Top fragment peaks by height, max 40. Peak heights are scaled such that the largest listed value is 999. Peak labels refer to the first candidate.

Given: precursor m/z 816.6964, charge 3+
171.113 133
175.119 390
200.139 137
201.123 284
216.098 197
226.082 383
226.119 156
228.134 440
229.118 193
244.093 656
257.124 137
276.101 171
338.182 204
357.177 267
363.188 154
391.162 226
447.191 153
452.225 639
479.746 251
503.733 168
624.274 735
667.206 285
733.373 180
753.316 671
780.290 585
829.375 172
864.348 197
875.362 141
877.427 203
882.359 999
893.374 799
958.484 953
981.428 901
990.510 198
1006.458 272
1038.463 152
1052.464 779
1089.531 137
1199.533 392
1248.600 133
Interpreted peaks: 171.113: internal AV | 175.119: y1 | 200.139: internal IN-CO | 201.123: internal VE-CO | 216.098: internal NE-CO | 226.082: internal NE-H2O | 228.134: internal IN | 229.118: internal VE | 244.093: internal NE | 276.101: b2 | 338.182: y2 | 357.177: internal INE | 391.162: internal NEF | 452.225: y3 | 624.274: y5 | 667.206: b5 | 753.316: y6 | 780.290: b6 | 829.375: b7-CH4SO | 864.348: y7-H2O | 875.362: b7-H2O | 882.359: y7 | 893.374: b7 | 981.428: y8 | 1006.458: b8 | 1052.464: y9 | 1199.533: y10
ID: M(ox)QM(ox)DELLINEFAVEEGDNYR
Match probability: 99%
Precursor error: +2.2 ppm; Bonds covered: 14 of 19; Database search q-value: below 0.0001; Source protein: Lipoprotein (VSAL_I2040, B6EHR3)

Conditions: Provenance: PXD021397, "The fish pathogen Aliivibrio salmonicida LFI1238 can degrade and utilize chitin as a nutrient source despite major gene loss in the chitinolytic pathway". Biological source: Aliivibrio salmonicida LFI1238. Recorded for this sample: strain: LFI1238; medium: minimal medium with 1% beta-chitin as sole carbon source; time: mid-exponential phase. Proteins were digested with trypsin. Fragmentation: HCD; instrument: Q Exactive.